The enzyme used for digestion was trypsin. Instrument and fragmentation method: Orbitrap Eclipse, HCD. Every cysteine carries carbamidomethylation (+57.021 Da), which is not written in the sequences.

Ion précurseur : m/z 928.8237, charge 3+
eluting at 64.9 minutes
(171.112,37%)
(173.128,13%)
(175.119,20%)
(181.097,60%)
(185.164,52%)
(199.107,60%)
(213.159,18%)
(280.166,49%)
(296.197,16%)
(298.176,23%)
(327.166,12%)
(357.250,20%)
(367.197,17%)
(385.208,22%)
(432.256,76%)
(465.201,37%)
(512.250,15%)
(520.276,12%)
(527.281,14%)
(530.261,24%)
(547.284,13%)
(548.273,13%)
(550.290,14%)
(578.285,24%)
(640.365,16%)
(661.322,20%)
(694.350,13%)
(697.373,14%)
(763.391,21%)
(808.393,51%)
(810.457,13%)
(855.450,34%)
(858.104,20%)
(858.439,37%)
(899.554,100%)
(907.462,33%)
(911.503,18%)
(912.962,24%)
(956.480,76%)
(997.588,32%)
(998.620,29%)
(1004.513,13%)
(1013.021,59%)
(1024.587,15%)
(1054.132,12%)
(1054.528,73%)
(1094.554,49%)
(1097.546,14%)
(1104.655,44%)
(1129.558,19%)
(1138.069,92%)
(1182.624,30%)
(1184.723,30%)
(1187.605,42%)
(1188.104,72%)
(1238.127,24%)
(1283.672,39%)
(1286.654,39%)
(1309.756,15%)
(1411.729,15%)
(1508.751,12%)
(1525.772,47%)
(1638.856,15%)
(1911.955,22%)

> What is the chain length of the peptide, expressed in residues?
25 residues.

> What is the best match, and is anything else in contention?
LVPTVSYISDAINQTKFVNFDGSLR (prob. 99%)

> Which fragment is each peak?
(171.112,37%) int(PT-CO)
(173.128,13%) ?
(175.119,20%) y1
(181.097,60%) int(PT-H2O)
(185.164,52%) a2
(199.107,60%) int(PT)
(213.159,18%) b2
(280.166,49%) int(VPT-H2O)
(296.197,16%) ?
(298.176,23%) int(VPT)
(327.166,12%) ?
(357.250,20%) ?
(367.197,17%) ?
(385.208,22%) int(PTVS)
(432.256,76%) y4
(465.201,37%) ?
(512.250,15%) ?
(520.276,12%) ?
(527.281,14%) ?
(530.261,24%) y5-NH3
(547.284,13%) y5
(548.273,13%) int(PTVSY)
(550.290,14%) ?
(578.285,24%) ?
(640.365,16%) ?
(661.322,20%) ?
(694.350,13%) y6
(697.373,14%) ?
(763.391,21%) y13^2+
(808.393,51%) y7
(810.457,13%) ?
(855.450,34%) y15^2+
(858.104,20%) y23^3+
(858.439,37%) y23^3+ isotope
(899.554,100%) ?
(907.462,33%) y8
(911.503,18%) ?
(912.962,24%) y16^2+
(956.480,76%) y17^2+
(997.588,32%) ?
(998.620,29%) ?
(1004.513,13%) y18-NH3^2+
(1013.021,59%) y18^2+
(1024.587,15%) ?
(1054.132,12%) ?
(1054.528,73%) y9
(1094.554,49%) y19^2+
(1097.546,14%) ?
(1104.655,44%) ?
(1129.558,19%) y20-NH3^2+
(1138.069,92%) y20^2+
(1182.624,30%) y10
(1184.723,30%) ?
(1187.605,42%) y21^2+
(1188.104,72%) y21^2+ isotope
(1238.127,24%) y22^2+
(1283.672,39%) y11
(1286.654,39%) y23^2+
(1309.756,15%) ?
(1411.729,15%) y12
(1508.751,12%) y13-NH3
(1525.772,47%) y13
(1638.856,15%) y14
(1911.955,22%) y17